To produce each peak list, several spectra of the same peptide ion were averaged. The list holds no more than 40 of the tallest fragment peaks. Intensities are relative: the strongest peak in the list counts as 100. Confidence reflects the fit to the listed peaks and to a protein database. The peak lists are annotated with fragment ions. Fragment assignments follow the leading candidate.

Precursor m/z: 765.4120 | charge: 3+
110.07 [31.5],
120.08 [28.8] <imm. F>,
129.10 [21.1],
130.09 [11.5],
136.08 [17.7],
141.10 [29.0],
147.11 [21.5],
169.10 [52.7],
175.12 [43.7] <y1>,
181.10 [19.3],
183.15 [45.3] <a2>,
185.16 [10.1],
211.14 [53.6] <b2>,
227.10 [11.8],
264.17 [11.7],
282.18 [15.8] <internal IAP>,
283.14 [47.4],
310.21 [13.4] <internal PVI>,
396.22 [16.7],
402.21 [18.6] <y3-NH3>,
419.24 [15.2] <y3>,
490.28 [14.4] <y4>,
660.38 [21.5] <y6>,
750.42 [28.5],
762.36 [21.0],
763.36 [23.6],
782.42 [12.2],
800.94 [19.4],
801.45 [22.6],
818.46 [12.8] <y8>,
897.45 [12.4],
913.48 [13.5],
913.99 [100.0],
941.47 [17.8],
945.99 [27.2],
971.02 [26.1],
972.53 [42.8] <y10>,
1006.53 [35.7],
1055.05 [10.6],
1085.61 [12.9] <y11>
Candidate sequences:
* LPTNPETPVIM[+15.9949]IGPGTGIAPFR: 0.85
Modified residues: oxidation on M11
Chemical formula: C104H168N26O30S
Matched intensity: 33%
Bond coverage: 8 of 21
Residues whose order the peaks leave open: L1-P2, T3-M11, G13-P14, G15-T16, G17-I18, P20-F21

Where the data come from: Source species: Escherichia coli. Spectra were acquired by HCD fragmentation.